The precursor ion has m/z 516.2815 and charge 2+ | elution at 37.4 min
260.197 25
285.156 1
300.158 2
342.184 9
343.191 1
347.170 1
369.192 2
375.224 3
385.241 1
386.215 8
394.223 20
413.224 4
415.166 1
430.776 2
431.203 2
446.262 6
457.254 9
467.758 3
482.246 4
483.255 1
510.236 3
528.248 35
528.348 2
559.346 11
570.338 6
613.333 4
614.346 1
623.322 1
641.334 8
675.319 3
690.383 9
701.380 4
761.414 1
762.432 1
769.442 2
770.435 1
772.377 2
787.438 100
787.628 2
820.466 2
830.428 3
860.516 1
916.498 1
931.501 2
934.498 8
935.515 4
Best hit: PFPMLADIK - 0.50 or PFPMLADLK - 0.50
These differ only by I and L, which have the same mass.
Measured neutral mass: 1030.548 Da
Peaks accounted for (top candidate):
260.20	y2
300.16	internal LAD
342.18	b3
375.22	y3
394.22	y7++
413.22	internal PMLA
446.26	y4
467.76	y8++
528.25	internal PMLAD
559.35	y5
641.33	internal PMLADI
690.38	y6
772.38	b7
787.44	y7
916.50	y8-H2O
934.50	y8

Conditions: Taxonomy: Myxococcus xanthus DK 1622. Experimental condition: strain: DK1622 background; material: cells. The enzyme used for digestion was trypsin. Mass spectrometer Orbitrap Exploris 480, fragmentation HCD.